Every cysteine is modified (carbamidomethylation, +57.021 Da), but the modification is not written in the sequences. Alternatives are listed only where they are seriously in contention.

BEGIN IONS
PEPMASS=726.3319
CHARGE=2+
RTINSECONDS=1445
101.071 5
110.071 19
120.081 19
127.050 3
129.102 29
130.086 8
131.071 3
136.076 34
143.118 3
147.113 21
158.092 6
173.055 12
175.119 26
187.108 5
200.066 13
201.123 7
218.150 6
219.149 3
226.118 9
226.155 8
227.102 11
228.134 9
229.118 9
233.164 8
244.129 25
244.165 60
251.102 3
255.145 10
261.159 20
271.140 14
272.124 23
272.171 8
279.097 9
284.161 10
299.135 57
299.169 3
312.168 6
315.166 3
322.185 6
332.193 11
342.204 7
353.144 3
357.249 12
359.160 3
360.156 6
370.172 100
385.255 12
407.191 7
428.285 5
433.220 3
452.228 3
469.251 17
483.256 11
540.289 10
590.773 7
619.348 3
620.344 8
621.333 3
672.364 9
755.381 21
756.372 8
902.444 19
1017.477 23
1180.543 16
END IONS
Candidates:
* N(deam)GVYDFSQAHNAK (99%)
PTMs: deamidation on N1
Cleavages seen: 10 of 12
Protein: Melanoma-associated antigen D1 (MAGED1, Q9Y5V3)
Measured neutral mass: 1450.649 Da
Residues whose order the peaks leave open: N1-G2, S7-Q8
What each peak is: 147.113 y(1), 218.150 y(2), 332.193 y(3), 469.251 y(4), 540.289 y(5), 755.381 y(7), 902.444 y(8), 1017.477 y(9), 1180.543 y(10), 590.773 y(10)++, 173.055 b(2), 272.124 b(3), 129.102 y(1)-H2O, 130.086 y(1)-NH3, 201.123 y(2)-NH3, 315.166 y(3)-NH3, 452.228 y(4)-NH3, 244.129 a(3), 101.071 imm. Q, 110.071 imm. H, 120.081 imm. F, 136.076 imm. Y

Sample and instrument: Origin (species): Homo sapiens. Recorded for this sample: run type: fraction series; strain: MHCC97H; material: cells; health: hepatocellular carcinoma; method: Q Exactive, data-dependent LC-MS/MS. Fragmentation: HCD.